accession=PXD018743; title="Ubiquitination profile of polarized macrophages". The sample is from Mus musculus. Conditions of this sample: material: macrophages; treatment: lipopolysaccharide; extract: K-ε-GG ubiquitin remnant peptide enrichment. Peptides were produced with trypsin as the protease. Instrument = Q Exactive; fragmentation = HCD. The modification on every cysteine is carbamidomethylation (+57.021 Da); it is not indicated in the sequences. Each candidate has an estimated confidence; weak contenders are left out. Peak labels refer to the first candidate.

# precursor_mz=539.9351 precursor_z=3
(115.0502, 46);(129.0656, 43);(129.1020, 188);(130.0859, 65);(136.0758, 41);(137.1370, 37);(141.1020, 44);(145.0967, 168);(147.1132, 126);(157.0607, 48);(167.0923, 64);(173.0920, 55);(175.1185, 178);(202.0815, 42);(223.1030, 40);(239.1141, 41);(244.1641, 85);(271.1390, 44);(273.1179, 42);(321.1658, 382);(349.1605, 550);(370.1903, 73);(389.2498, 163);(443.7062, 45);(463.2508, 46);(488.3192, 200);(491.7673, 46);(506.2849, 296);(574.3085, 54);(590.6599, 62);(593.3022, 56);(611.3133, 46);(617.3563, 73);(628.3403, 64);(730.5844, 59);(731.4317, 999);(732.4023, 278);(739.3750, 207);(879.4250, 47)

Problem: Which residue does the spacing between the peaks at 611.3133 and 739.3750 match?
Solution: The spacing comes out at 128.0617. That corresponds to glutamine (Q), residue mass 128.0586.

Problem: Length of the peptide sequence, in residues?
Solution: 13 residues long.

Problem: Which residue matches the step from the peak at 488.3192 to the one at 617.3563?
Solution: The separation is 129.0371, consistent with glutamate (E) at residue mass 129.0426.

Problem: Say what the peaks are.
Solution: 129.10 (y1-H2O), 130.09 (y1-NH3), 145.10 (a2), 147.11 (y1), 173.09 (b2), 370.19 (b7++), 389.25 (y2), 443.71 (b8++), 488.32 (y3), 593.30 (b6-H2O), 611.31 (b6), 617.36 (y4), 739.38 (b7), 879.43 (y6)

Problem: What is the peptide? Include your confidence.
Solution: ATTHSLQM(ox)DEVK(gg)K
ID confidence: near certain

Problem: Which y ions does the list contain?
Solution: y1, y2, y3, y4 and y6.

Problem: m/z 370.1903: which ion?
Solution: The peak at m/z 370.1903 comes from b7++, that is, the first 7 residues (ATTHSLQ), charge 2+.